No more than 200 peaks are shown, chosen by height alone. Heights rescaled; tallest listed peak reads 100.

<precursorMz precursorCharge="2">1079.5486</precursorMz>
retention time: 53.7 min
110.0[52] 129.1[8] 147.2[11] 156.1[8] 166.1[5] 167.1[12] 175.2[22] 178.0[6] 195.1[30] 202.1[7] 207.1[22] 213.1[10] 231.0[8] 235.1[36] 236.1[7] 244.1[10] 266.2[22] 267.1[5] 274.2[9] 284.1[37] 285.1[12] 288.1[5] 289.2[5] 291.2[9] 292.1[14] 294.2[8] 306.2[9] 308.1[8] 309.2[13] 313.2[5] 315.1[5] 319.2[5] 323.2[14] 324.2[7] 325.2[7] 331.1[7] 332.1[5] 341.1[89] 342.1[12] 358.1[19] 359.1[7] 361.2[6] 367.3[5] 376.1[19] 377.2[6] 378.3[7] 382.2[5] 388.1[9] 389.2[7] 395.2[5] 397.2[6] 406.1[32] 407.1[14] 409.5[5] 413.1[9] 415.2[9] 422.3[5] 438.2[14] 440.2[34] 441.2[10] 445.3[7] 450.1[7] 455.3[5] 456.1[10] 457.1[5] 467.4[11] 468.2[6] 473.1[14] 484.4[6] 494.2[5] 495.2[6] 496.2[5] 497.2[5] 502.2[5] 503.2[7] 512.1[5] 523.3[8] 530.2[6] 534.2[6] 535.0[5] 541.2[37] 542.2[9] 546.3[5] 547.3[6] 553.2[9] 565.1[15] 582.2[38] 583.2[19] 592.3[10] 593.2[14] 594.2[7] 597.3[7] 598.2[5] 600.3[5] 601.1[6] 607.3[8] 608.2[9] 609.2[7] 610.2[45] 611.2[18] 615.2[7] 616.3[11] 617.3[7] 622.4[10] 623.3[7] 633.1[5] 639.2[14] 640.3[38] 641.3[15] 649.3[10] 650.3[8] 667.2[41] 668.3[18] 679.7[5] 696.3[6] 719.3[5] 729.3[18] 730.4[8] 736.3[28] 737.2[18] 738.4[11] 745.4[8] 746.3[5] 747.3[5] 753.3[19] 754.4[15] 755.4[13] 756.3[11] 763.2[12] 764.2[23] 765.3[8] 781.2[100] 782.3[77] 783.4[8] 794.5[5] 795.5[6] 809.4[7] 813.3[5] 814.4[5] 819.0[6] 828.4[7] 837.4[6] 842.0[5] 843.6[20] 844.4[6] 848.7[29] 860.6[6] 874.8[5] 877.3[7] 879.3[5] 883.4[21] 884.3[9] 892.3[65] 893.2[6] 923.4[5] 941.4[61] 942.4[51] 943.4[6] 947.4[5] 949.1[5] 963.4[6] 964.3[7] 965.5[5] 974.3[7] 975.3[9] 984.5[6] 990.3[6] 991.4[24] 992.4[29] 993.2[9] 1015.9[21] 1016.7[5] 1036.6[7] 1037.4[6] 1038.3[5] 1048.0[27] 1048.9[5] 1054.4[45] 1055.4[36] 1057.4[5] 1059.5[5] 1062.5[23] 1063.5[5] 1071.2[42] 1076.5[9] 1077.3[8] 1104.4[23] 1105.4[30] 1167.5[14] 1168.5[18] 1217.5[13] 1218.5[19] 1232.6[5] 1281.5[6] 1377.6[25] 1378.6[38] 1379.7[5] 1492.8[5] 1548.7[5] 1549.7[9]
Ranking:
1. SSSNPHGNPLIIGEDVTVGHK 99%
PTMs: none | Intensity explained: 43% | Backbone bonds with an ion: 16 of 20 | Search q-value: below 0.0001 | Observed mass: 2157.083 Da
Annotation: 147.2 y1; 284.1 y2; 341.1 y3; 440.2 y4; 541.2 y5; 640.3 y6; 755.4 y7; 941.4 y9; 1054.4 y10; 1167.5 y11; 1377.6 y13; 843.6 y16²⁺; 892.3 y17²⁺; 175.2 b2; 376.1 b4; 473.1 b5; 610.2 b6; 667.2 b7; 781.2 b8; 991.4 b10; 1104.4 b11; 1217.5 b12; 323.2 y3-H2O; 523.3 y5-H2O; 622.4 y6-H2O; 923.4 y9-H2O; 244.1 b3-H2O; 358.1 b4-H2O; 456.1 b5-NH3; 592.3 b6-H2O; 593.2 b6-NH3; 763.2 b8-H2O; 764.2 b8-NH3; 974.3 b10-NH3; 582.2 a6; 639.2 a7; 753.3 a8; 1076.5 a11; 110.0 imm. H; 377.2 b4 13C; 441.2 y4 13C; 542.2 y5 13C; 594.2 b6-NH3 13C; 611.2 b6 13C; 641.3 y6 13C; 668.3 b7 13C; 765.3 b8-NH3 13C; 1055.4 y10 13C

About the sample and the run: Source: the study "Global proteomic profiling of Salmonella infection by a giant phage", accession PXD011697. Origin (species): Salmonella phage SPN3US. Conditions of this sample: material: cells; medium: M9CA medium with glucose. The protease here was trypsin. Recorded on Orbitrap Fusion Lumos. The fragment scans are low resolution (about ±0.5 m/z).